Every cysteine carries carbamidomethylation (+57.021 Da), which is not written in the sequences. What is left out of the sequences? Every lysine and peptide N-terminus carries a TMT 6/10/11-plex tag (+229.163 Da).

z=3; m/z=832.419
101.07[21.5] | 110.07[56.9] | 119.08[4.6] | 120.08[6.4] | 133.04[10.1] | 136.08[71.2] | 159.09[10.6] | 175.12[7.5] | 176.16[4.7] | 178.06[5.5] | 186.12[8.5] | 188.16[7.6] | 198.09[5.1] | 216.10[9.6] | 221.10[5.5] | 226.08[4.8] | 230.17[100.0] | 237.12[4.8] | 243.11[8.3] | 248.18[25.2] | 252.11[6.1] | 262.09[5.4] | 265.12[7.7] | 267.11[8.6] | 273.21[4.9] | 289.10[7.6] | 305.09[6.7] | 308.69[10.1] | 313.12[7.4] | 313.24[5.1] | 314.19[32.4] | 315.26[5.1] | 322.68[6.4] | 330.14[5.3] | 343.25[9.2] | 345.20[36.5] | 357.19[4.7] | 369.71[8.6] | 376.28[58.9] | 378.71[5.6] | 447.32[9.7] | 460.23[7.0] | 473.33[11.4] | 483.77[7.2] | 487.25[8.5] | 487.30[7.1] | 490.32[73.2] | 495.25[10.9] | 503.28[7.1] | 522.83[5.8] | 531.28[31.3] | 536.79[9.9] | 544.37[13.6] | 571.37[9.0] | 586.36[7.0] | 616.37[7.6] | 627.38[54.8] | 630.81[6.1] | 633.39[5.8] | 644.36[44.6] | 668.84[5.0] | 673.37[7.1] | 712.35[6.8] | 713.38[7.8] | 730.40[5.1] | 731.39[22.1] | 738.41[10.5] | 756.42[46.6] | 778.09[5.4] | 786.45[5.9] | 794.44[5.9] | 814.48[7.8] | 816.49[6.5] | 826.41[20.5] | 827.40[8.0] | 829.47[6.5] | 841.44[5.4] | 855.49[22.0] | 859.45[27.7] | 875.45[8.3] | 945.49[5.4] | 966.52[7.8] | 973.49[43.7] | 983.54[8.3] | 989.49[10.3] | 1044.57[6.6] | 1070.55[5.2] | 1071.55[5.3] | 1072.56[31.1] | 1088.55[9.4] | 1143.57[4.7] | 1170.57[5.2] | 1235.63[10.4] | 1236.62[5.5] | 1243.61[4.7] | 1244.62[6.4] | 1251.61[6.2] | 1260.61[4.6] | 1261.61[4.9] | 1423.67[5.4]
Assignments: nothing assigned
Rank 1: unidentified
Neutral mass: 2494.235 Da

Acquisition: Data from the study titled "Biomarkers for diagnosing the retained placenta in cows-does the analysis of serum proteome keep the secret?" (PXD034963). Species of origin: Bos taurus. The peptides come from proteins digested with trypsin. Acquired on Q Exactive.